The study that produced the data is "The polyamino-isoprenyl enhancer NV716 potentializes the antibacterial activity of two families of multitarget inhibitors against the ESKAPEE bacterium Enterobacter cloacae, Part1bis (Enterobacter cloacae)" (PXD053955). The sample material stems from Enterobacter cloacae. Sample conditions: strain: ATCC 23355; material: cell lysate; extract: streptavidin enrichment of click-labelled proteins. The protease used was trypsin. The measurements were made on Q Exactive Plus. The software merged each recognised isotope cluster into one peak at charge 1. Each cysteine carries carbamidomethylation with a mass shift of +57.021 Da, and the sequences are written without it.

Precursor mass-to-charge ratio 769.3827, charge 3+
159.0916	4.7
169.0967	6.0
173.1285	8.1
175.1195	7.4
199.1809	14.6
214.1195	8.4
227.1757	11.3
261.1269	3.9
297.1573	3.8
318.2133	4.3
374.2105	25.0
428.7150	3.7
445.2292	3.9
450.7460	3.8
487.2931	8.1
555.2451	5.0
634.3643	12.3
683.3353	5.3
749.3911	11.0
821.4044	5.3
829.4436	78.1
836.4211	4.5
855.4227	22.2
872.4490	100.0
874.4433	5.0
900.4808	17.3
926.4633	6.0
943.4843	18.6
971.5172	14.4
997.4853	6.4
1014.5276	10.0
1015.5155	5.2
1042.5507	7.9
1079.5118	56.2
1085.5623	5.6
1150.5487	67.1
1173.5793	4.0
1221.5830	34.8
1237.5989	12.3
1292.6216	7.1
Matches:
- LIM(ox)IFDSADGAAAAAPAQEEK(carb)K | 90%
Mods: oxidation on M3 and carbamylation on K21 | Chemical formula: C99H160N26O35S | Precursor mass error: +0.1 ppm | Intensity explained: 72% | Residues the ladder does not order: A8-G10, P16-E20, K21-K22
Ion assignments: 872.4490 y7, 1150.5487 b11, 1079.5118 b10, 1221.5830 b12, 374.2105 b3, 855.4227 y7-NH3, 943.4843 y8, 199.1809 a2, 634.3643 b5, 227.1757 b2, 749.3911 b6, 1014.5276 y9, 214.1195 internal-AAA, 487.2931 b4, 1292.6216 b13, 997.4853 y9-NH3, 926.4633 y8-NH3, 169.0967 internal-AP, 1085.5623 y10, 1015.5155 b10-CH4SO, 555.2451 internal-PAQEE, 836.4211 b7, 318.2133 y2, 261.1269 internal-IM(ox), 297.1573 internal-PAQ